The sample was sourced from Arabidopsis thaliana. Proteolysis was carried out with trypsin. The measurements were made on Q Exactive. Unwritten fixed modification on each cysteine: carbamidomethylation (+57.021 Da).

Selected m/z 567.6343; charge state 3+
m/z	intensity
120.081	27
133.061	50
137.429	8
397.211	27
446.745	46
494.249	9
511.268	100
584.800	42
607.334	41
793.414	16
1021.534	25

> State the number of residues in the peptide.
The peptide is 14 residues long.

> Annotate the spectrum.
* 133.061 = y(1)
* 494.249 = b(4)
* 607.334 = b(5)
* 793.414 = b(6)
* 397.211 = b(6)++
* 446.745 = b(7)++
* 1021.534 = b(8)
* 511.268 = b(8)++
* 584.800 = b(9)++
* 120.081 = immonium F

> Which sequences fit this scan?
RAEHIWVEFLSSLN
Assignment confidence: 0.99

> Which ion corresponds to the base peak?
m/z: 511.268 | Ion: b(8)++ | Description: the first 8 residues (RAEHIWVE), charge 2+

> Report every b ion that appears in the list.
b4, b5, b6, b7, b8 and b9.

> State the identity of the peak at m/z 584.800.
m/z 584.800 is identified as b(9)++, representing the first 9 residues (RAEHIWVEF), charge 2+.

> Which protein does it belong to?
TSA1-like protein (NAI2, Q9LSB4), residues 759 to 772 (other genes whose proteins hold it: 2).